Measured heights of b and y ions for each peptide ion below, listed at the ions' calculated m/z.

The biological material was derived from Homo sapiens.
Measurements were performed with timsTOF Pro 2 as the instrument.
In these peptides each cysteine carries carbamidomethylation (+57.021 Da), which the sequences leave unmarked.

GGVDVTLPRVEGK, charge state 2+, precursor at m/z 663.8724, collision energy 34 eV
329.146: 46 [b4]
333.177: 9 [y3]
529.262: 9 [b6]
588.346: 45 [y5]
642.346: 10 [b7]
685.399: 100 [y6]
798.483: 30 [y7]
899.531: 26 [y8]
994.568: 37 [b10]
998.599: 37 [y9]
1113.626: 40 [y10]
1123.611: 9 [b11]

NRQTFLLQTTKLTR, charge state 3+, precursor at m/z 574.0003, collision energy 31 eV
276.167: 98 [y2]
360.224: 16 [y6++]
389.251: 76 [y3]
399.210: 78 [b3]
424.253: 82 [y7++]
437.251: 42 [b7++]
480.795: 31 [y8++]
500.258: 100 [b4]
517.346: 100 [y4]
618.393: 82 [y5]
647.326: 81 [b5]
666.375: 39 [b11++]
719.441: 94 [y6]
760.410: 58 [b6]
847.500: 96 [y7]
873.494: 49 [b7]
960.584: 30 [y8]
1001.553: 100 [b8]

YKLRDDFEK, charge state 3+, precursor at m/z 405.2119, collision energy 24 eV
423.224: 30 [y3]
461.735: 100 [y7++]
469.740: 29 [b7++]
525.783: 43 [y8++]
534.261: 26 [b8++]
538.251: 27 [y4]
676.378: 12 [b5]
791.405: 47 [b6]
809.379: 24 [y6]